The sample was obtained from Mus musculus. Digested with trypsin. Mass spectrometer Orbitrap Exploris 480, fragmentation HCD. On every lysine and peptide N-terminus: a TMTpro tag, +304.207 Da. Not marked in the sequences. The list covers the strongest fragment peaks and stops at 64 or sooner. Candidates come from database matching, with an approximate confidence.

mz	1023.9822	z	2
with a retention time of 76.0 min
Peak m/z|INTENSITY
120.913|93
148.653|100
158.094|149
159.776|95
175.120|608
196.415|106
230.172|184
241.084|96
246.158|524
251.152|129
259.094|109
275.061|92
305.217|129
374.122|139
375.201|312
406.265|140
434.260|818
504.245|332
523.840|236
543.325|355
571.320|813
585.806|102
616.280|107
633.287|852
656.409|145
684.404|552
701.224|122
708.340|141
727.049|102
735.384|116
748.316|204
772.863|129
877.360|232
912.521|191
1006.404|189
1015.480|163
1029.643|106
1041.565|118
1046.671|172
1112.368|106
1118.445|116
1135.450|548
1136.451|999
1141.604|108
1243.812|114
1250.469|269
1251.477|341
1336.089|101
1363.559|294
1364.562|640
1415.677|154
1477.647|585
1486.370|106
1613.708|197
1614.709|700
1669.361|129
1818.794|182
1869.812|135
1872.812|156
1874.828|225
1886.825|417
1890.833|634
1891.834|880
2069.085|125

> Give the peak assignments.
m/z 175.120: y1 +R
m/z 246.158: y2 +A
m/z 375.201: y3 +E
m/z 504.245: y4 +E
m/z 633.287: y5 +E
m/z 748.316: y6 +D
m/z 877.360: y7 +E
m/z 1006.404: y8 +E
m/z 1135.450: y9 +E
m/z 1250.469: y10 +D
m/z 1363.559: y11 +L
m/z 1613.708: y13 +HL
m/z 434.260: b1 +E
m/z 571.320: b2 +H
m/z 684.404: b3 +L
m/z 912.521: b5 +LD
m/z 1041.565: b6 +E
m/z 585.806: b7++ +E
m/z 158.094: y1-NH3
m/z 406.265: a1
m/z 543.325: a2
m/z 656.409: a3
m/z 241.084: internal-EE-H2O
m/z 251.152: internal-HL
m/z 259.094: internal-EE
m/z 374.122: internal-DEE
m/z 305.217: whole tag
m/z 1251.477: y10 13C

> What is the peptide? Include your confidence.
EHLLDEEEDEEEAR [firm, 99%]